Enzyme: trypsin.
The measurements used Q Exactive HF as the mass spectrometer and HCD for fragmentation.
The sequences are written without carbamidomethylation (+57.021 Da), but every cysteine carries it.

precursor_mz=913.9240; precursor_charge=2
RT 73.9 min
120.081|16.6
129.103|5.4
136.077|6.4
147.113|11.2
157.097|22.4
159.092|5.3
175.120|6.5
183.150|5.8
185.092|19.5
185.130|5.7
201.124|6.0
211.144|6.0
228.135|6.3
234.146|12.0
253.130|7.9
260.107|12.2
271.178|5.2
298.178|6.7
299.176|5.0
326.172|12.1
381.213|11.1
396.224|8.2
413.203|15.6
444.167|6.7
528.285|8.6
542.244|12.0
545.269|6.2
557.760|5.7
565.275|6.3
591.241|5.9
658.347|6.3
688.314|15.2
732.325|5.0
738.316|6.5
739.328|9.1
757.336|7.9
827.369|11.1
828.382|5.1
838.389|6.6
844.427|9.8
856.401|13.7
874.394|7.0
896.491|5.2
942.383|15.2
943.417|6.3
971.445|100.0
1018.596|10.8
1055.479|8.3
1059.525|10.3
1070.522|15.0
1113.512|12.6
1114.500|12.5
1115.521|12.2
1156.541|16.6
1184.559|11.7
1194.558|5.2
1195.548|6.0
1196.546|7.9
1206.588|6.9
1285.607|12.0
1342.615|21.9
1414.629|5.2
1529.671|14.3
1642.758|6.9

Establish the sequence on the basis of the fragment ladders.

The 2+ precursor ion, m/z 913.9240, has neutral mass 1825.833 Da.

For the y series, read from the C-terminus and start from water plus a proton (19.018):
y1 147.113: +128.095 = K
y2 234.146: +87.033 = S
y3 381.213: +147.067 = F
y4 528.285: +147.072 = F
y5 688.314: +160.029 = C(+57.02)
y6 874.394: +186.080 = W
y7 971.445: +97.051 = P
y8 1070.522: +99.077 = V
y9 1184.559: +114.037 = N
y10 1285.607: +101.048 = T
y12 1529.671: +244.064 = possibly D + E (order not shown)
y13 1642.758: +113.087 = L/I
Intact peptide (MH+) less the final y ion: 184.08 = possibly P + S (order not shown)

Stepping through the b ions from the N-terminus, beginning from a proton (1.007):
b2 185.092: +184.085 = possibly P + S (order not shown)
b3 298.178: +113.086 = L/I
b4 413.203: +115.025 = D
b5 542.244: +129.041 = E
b7 757.336: +215.092 = possibly N + T, or Q + S (order not shown)
b8 856.401: +99.065 = V

What the steps support is [gap 184.085]LDETNVPWCFFSK; they leave the rest open. L stands for leucine or isoleucine, which have the same mass.

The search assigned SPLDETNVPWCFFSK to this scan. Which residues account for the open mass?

SP accounts for the 184.085 gap (calc. 184.085).
Its calculated mass is 1825.835 Da, and the precursor gives 1825.833.

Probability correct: 99%
Labelled peaks:
Imm-F 120.081
y(1)-H2O 129.103
y(1) 147.113
a(2) 157.097
Imm-W 159.092
int(PL-CO) 183.150
b(2) 185.092
int(PL) 211.144
y(2) 234.146
b(3) 298.178
int(PLD) 326.172
y(3) 381.213
b(4) 413.203
int(PWC) 444.167
y(4) 528.285
b(5) 542.244
int(PWCF) 591.241
y(5) 688.314
b(7)-H2O 739.328
b(7) 757.336
b(8)-H2O 838.389
b(8) 856.401
y(6) 874.394
y(7) 971.445
y(8) 1070.522
y(9) 1184.559
y(10) 1285.607
y(11) 1414.629
y(12) 1529.671
y(13) 1642.758